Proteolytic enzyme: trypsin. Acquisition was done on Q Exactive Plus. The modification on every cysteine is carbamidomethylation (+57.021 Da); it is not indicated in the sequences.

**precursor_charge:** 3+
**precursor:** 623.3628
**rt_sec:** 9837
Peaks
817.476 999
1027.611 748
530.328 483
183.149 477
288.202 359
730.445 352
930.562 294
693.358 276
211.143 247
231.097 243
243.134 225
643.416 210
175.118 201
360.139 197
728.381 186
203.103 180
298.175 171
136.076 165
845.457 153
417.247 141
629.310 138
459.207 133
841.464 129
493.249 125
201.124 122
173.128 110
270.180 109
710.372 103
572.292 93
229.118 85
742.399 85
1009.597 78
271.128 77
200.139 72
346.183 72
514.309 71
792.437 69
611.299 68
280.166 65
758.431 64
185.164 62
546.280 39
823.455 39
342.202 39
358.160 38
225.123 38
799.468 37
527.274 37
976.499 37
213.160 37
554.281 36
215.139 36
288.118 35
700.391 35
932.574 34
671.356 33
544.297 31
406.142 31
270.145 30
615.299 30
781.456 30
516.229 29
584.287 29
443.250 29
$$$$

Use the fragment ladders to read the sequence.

Precursor m/z 623.3628, charge 3+, neutral mass 1867.067 Da.

y series (read from the C-terminus; start 19.018, water plus a proton):
y1 175.118: +156.100 = R
y2 288.202: +113.084 = L/I
y3 417.247: +129.045 = E
y4 530.328: +113.081 = L/I
y5 643.416: +113.088 = L/I
y6 730.445: +87.029 = S
y7 817.476: +87.031 = S
y8 930.562: +113.086 = L/I
y9 1027.611: +97.049 = P
From: last y ion; to: whole peptide (MH+); difference: 840.46 = a gap that this step does not resolve

Stepping through the b ions from the N-terminus, beginning from a proton (1.007):
b2 231.097: +230.090 = possibly E + T, or M + V
b3 360.139: +129.042 = E
b4 459.207: +99.068 = V
b5 572.292: +113.085 = L/I
b6 671.356: +99.064 = V
b7 728.381: +57.025 = G
b8 841.464: +113.083 = L/I

That gives {230.090}EVLVGLPLSSLLELR; these steps do not settle the rest. I and L are not distinguished.

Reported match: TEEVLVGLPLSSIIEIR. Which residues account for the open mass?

TE weighs 230.090, for the gap of 230.090.
Peptide mass: 1867.067 Da (calculated).

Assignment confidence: 99%
Identified fragments: 175.118 is y1; 288.202 is y2; 417.247 is y3; 530.328 is y4; 643.416 is y5; 730.445 is y6; 817.476 is y7; 930.562 is y8; 1027.611 is y9; 514.309 is y9++; 231.097 is b2; 360.139 is b3; 459.207 is b4; 572.292 is b5; 671.356 is b6; 728.381 is b7; 841.464 is b8; 799.468 is y7-H2O; 1009.597 is y9-H2O; 554.281 is b5-H2O; 710.372 is b7-H2O; 823.455 is b8-H2O; 203.103 is a2; 544.297 is a5; 700.391 is a7; 173.128 is internal LS-CO; 183.149 is internal LP-CO; 185.164 is internal VL-CO; 201.124 is internal LS; 211.143 is internal LP; 213.160 is internal VL; 215.139 is internal IE-CO; 225.123 is internal IE-H2O; 229.118 is internal EV; 243.134 is internal IE; 270.180 is internal LVG; 280.166 is internal PLS-H2O; 298.175 is internal PLS; 342.202 is internal EVL; 358.160 is internal EEV; 443.250 is internal SIIE